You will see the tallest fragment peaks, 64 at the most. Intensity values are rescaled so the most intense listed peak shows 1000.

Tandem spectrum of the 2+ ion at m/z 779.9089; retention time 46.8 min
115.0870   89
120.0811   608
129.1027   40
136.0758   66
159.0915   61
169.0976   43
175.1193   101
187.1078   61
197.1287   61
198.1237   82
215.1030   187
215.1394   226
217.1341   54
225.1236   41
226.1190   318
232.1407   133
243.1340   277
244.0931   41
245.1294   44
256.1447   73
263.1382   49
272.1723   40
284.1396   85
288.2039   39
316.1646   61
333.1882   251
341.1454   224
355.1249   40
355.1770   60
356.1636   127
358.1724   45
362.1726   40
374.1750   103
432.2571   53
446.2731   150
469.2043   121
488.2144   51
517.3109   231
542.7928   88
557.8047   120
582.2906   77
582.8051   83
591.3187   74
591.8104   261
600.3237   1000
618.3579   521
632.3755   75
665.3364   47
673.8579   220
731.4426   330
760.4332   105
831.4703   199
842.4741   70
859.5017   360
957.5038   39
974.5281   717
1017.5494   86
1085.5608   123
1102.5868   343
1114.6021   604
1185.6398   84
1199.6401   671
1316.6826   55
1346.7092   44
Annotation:
y1+	175.1193
y2+	232.1407
y3+	333.1882
y4+	432.2571
y6+	632.3755
y7+	760.4332
y8+	831.4703
y9+	1017.5494
y10+	1114.6021
y10++	557.8047
y11+	1185.6398
y12+	1316.6826
b2+	243.1340
b3+	374.1750
y3-NH3+	316.1646
b2-H2O+	225.1236
b3-H2O+	356.1636
a2+	215.1394
int(APW)	355.1770
immonium W	159.0915
Putative IDs:
#1 EIMAPWAQTVVTGR, 99%
Molecular formula: C69H111N19O20S | Mass error: +3.8 ppm | Intensity explained: 26% | Backbone bonds with an ion: 11 of 13 | Protein: Acetyl-CoA carboxylase 2 (ACACB, O00763) | Residues: 2073-2086 | Species: Homo sapiens | Measured neutral mass: 1557.803 Da | Residues whose order the peaks leave open: E1-I2, T9-V10
Apparently also in the isolation window: VDFPQDQLTALTGR, charge 2, m/z 780.91; its peaks: b2+ 215.1030, b3+ 362.1726, y4+ 446.2731, y5+ 517.3109, y6+ 618.3579, y7+ 731.4426, y8+ 859.5017, y9+ 974.5281, y10+ 1102.5868, y11+ 1199.6401, y12+ 1346.7092

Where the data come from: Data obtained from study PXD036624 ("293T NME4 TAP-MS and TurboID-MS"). The sample under study is from Homo sapiens. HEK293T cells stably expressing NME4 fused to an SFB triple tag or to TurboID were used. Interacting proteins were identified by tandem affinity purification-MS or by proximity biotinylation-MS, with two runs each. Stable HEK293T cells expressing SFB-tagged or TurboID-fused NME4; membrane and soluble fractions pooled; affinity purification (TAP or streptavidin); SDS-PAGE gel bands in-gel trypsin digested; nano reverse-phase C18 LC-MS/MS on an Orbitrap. The sample: strain: HEK293T; material: cells; treatment: bait: NME4. Proteins were cut into peptides with trypsin. Tandem mass spectra were obtained on Q Exactive HF by means of HCD fragmentation.